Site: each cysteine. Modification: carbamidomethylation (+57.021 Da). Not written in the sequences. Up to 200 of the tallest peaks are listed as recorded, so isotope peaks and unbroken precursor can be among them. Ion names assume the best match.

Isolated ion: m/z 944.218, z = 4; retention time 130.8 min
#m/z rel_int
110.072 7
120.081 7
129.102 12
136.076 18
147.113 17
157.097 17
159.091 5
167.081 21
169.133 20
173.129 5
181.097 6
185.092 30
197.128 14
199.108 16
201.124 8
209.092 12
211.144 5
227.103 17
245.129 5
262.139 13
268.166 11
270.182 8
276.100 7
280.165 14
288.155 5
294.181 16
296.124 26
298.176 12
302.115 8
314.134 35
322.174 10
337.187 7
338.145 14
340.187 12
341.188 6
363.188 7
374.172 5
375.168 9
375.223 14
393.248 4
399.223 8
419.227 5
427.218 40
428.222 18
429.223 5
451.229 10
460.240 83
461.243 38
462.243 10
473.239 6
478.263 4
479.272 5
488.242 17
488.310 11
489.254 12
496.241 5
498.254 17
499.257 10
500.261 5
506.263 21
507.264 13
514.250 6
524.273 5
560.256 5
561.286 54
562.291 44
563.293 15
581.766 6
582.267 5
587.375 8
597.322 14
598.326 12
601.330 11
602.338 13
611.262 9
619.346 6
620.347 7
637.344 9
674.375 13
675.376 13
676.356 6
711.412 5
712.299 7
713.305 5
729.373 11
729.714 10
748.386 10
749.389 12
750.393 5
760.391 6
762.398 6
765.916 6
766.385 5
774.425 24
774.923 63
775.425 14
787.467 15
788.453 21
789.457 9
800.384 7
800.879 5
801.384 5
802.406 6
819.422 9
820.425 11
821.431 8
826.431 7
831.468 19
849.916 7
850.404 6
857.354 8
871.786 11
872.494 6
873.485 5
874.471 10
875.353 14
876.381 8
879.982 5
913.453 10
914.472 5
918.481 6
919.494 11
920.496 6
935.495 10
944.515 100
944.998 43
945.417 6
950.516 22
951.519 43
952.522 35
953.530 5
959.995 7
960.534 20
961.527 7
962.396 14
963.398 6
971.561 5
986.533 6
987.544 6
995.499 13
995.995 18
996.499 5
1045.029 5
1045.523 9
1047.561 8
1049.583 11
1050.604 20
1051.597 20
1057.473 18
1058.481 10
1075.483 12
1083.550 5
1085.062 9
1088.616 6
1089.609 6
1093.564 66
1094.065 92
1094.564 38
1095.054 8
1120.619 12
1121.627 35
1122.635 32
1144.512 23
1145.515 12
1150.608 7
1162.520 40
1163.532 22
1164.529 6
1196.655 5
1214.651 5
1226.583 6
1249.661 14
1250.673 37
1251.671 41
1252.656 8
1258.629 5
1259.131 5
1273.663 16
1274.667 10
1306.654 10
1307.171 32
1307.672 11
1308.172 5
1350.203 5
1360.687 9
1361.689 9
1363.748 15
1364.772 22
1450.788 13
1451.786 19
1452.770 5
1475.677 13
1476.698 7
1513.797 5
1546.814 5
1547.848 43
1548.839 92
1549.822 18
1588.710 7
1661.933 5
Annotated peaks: imm(H) = 110.072, imm(F) = 120.081, y1-18 = 129.102, imm(Y) = 136.076, y1 = 147.113, y2 = 262.139, internal-PVA = 268.166, internal-LSP-18 = 280.165, internal-SLS = 288.155, internal-PSE-18 = 296.124, internal-LSP = 298.176, internal-PSE = 314.134, b3 = 338.145, internal-PFE = 374.172, internal-ICT = 375.168, y3 = 375.223, internal-PSEL = 427.218, internal-PSEL+i = 428.222, internal-PSEL+2i = 429.223, b4 = 451.229, internal-PFEV = 473.239, y4 = 488.310, b10(2+) = 581.766, b10(2+)+i = 582.267, y5 = 587.375, b5 = 611.262, y11(2+) = 637.344, b6 = 712.299, b6+i = 713.305, y20(3+) = 729.373, y20(3+)+i = 729.714, y14(2+) = 802.406, b7-18 = 857.354, b7 = 875.353, y17(2+) = 959.995, y8 = 960.534, b8 = 962.396, b8+i = 963.398, y18(2+) = 995.499, y18(2+)+i = 995.995, y18(2+)+2i = 996.499, y19(2+) = 1045.029, y19(2+)+i = 1045.523, y9 = 1047.561, b9-18 = 1057.473, b9-18+i = 1058.481, b9 = 1075.483, y20-17(2+) = 1085.062, y20(2+) = 1093.564, y20(2+)+i = 1094.065, y20(2+)+2i = 1094.564, b10-18 = 1144.512, b10-18+i = 1145.515, b10 = 1162.520, b10+i = 1163.532, b10+2i = 1164.529, y11 = 1273.663, y11+i = 1274.667, y24(2+) = 1306.654, y25(2+) = 1350.203, y12 = 1360.687, y12+i = 1361.689, b14 = 1588.710
First choice: AEHICTYSLSPSELPVASVEKDSPESPFEVIIDK
Confidence: 0.99
Modifications: only the fixed ones | Monoisotopic mass: 3772.8393 Da | Explained intensity: 32% | From protein: Reticulon-3 (Rtn3, Q9ES97) | Protein positions: 208-241 | Observed mass: 3772.843 Da
Another precursor seems to contribute: EPLPSLEAVYLITPSEK (2+), giving b2 = 227.103, b3 = 340.187, y3 = 363.188, y4 = 460.240, b5 = 524.273, y5 = 561.286, y6 = 674.375, y8 = 950.516, y9 = 1049.583, y10 = 1120.619, y11 = 1249.661

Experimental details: Biological source: Mus musculus. Recorded for this sample: genotype: wild type; material: forebrain; extract: integral membrane fraction (carbonate-extracted); time: adult. Protease for the digest: trypsin.